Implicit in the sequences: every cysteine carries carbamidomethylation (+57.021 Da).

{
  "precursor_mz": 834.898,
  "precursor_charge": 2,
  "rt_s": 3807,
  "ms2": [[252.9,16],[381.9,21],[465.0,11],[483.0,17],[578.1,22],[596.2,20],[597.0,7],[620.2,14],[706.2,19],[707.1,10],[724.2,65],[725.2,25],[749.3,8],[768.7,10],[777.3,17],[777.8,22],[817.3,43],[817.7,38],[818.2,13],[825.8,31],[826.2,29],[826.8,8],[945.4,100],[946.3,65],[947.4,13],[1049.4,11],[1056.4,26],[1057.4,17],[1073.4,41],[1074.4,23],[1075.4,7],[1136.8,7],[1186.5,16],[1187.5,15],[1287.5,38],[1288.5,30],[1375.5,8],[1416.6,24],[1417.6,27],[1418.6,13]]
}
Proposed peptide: DHETLQPVEYYFK - very high
Theoretical neutral mass: 1667.7831 Da
Intensity explained: 75%
Bonds covered: 9 of 12
Measured neutral mass: 1667.781 Da
Annotated peaks:
mz,ion
252.9,b2
381.9,b3
465.0,b4-H2O
483.0,b4
578.1,b5-H2O
596.2,b5
597.0,b5 isotope
620.2,y4
706.2,b6-H2O
724.2,b6
725.2,b6 isotope
749.3,y5
777.8,y12 2+
825.8,precursor-H2O 2+
945.4,y7
946.3,y7 isotope
1049.4,b9
1056.4,y8-NH3
1057.4,y8-NH3 isotope
1073.4,y8
1074.4,y8 isotope
1186.5,y9
1187.5,y9 isotope
1287.5,y10
1288.5,y10 isotope
1375.5,b11
1416.6,y11

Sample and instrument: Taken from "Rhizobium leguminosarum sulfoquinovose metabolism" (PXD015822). The biological material was derived from Rhizobium cf. leguminosarum. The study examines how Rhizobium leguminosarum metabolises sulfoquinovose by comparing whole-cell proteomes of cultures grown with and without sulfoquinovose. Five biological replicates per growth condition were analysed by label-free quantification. Sample details: material: whole cell lysate; treatment: sulfoquinovose. Digestion: trypsin. Acquisition details: instrument LTQ Orbitrap Elite, fragmentation CID. Expect fragment mass errors of up to 0.5 m/z.